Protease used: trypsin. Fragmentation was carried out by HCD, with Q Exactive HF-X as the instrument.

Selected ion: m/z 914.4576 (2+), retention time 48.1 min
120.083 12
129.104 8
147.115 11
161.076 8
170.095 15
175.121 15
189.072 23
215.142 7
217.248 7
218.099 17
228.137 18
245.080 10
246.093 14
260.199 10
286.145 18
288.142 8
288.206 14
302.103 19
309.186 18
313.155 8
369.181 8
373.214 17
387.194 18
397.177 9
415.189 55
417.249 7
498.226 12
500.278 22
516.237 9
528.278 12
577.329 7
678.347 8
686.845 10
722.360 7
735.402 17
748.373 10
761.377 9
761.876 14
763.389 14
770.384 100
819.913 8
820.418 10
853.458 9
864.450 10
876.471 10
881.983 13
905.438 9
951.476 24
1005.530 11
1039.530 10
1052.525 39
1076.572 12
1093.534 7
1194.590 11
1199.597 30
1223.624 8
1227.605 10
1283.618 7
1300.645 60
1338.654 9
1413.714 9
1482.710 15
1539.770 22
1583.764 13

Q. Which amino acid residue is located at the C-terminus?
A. Lysine [K].

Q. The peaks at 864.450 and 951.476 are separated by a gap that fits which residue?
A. Taking the difference yields 87.026, in agreement with serine (S), residue mass 87.032.

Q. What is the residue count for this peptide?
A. It contains 17 residues.

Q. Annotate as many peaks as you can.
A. 147.115: y1, 260.199: y2, 577.329: y5, 735.402: y7, 864.450: y8, 951.476: y9, 1052.525: y10, 1199.597: y11, 1300.645: y12, 286.145: b3, 415.189: b4, 528.278: b5, 129.104: y1-H2O, 1283.618: y12-NH3, 397.177: b4-H2O, 387.194: a4, 500.278: a5, 302.103: internal GDE, 120.083: F immonium

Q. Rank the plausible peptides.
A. IGDEITFTSEGTTTDLK
Estimated confidence: firm

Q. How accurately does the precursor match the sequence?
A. The error is +12.1 ppm relative to the theoretical m/z of 914.4466.

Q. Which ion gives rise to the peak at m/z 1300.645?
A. The ion y12 gives the peak at m/z 1300.645; it corresponds to the last 12 residues (TFTSEGTTTDLK), charge 1+.

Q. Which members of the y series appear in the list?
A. y1, y2, y5, y7, y8, y9, y10, y11 and y12.

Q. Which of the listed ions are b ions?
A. b3, b4 and b5.